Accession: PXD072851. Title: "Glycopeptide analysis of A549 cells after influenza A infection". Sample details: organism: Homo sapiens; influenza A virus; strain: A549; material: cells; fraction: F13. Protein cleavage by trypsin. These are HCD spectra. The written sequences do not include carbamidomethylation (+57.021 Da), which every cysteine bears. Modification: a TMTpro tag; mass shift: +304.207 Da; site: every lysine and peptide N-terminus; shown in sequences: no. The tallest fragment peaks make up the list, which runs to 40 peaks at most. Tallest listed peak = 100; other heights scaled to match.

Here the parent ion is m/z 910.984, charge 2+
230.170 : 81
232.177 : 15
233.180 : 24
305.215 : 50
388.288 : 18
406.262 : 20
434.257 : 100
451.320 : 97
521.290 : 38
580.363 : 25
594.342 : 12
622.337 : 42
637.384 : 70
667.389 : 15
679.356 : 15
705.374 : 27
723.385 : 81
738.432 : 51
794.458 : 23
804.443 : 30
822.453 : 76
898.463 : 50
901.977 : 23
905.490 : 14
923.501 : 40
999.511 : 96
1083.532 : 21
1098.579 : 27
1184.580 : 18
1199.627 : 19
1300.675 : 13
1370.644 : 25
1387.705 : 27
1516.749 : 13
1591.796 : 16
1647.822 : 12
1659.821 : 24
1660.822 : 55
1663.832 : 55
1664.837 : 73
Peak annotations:
y1: 451.320
y2: 580.363
y3: 637.384
y4: 738.432
y5: 898.463
y6: 999.511
y7: 1098.579
y8: 1199.627
y9: 1300.675
y10: 1387.705
b1: 434.257
b2: 521.290
b3: 622.337
b4: 723.385
b5: 822.453
b6: 923.501
b7: 1083.532
b8: 1184.580
b10: 1370.644
b4-H2O: 705.374
b5-H2O: 804.443
b6-H2O: 905.490
a1: 406.262
a3: 594.342
a5: 794.458
prec-H2O²⁺: 901.977
cleaved tag: 305.215
Peptide: ESTTVTCTGEK, near certain
Modifications: only the fixed ones; Molecular formula: C63[13C]14H131N15[15N]4O28S; Protein match: PHD finger protein 3 (PHF3, Q92576); Residues: 879-889; Organism: Homo sapiens; Stretches of unproven order: none